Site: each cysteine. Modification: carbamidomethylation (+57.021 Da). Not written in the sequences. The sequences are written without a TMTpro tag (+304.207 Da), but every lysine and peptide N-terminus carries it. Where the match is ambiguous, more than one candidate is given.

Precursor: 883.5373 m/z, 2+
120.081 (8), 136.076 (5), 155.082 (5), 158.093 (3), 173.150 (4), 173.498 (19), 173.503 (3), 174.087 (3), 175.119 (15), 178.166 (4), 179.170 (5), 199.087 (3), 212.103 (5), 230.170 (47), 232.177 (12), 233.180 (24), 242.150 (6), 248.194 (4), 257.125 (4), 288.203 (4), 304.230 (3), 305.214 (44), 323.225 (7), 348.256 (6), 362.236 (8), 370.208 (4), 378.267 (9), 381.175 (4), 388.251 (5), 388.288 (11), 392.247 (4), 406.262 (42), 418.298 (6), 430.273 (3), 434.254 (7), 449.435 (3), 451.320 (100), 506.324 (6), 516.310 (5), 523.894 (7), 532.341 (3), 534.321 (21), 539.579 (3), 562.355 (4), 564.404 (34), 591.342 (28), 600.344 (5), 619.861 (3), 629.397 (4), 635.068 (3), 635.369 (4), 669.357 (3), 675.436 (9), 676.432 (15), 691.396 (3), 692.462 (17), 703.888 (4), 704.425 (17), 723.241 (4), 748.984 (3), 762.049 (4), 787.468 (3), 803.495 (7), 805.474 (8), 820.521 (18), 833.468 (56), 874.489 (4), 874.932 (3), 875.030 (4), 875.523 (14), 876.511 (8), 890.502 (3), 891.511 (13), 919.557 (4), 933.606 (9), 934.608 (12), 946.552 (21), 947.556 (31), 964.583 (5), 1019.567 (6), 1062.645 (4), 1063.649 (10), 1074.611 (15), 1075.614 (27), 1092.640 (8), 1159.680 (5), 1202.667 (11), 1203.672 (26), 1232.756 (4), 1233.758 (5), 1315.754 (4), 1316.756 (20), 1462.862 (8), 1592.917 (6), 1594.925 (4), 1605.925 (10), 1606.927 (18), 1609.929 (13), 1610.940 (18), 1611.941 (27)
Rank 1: TQGLELQQIK (confidence 99%)
PTMs: only the fixed ones
Precursor mass error: +0.3 ppm
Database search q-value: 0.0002
Taxon: Rattus norvegicus
Precursor neutral mass: 1765.060 Da
Ion assignments: y1 (451.320), b5 (833.468), intact tag (305.214), b1 (406.262), y2 (564.404), b3 (591.342), b6 (946.552), b2 (534.321), y4 (820.521), y3 (692.462), b4 (704.425), b7 (1074.611), a4 (676.432), b8 (1202.667), y5 (933.606), a1 (378.267), y3-17 (675.436), a5 (805.474), y4-17 (803.495), a2 (506.324), y8 13C (1233.758), b2-18 (516.310), y6 (1062.645), parent-17(2+) (875.030), b9 (1315.754), internal-LQQ (370.208), y8 (1232.756)

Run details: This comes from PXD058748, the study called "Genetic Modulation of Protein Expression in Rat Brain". Origin (species): Rattus norvegicus. Sample conditions: material: whole brain. The peptides come from proteins digested with trypsin. Recorded with HCD fragmentation (instrument: Orbitrap Fusion).